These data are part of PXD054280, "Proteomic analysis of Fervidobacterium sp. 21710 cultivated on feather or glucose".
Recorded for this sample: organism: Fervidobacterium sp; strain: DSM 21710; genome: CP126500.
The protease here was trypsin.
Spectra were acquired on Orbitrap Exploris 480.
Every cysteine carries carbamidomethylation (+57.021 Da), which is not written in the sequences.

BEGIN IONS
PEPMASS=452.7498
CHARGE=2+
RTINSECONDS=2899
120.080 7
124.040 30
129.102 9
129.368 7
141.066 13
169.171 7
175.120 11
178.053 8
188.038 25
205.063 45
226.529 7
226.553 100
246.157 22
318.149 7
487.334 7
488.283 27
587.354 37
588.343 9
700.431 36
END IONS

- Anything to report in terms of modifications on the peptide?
  Yep: oxidation on M2.

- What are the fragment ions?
  175.120 is y_1 +R; 246.157 is y_2 +A; 488.283 is y_4 +IE; 587.354 is y_5 +V; 700.431 is y_6 +L; 205.063 is b_2 +GM(+15.99); 318.149 is b_3 +L; 141.066 is b_2-CH4SO

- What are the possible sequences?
  GM(+15.99)LVIEAR
Confidence: firm

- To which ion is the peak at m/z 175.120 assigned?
  The annotation at m/z 175.120 is y_1, which stands for the last residue (R), charge 1+.

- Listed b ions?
  b2 and b3.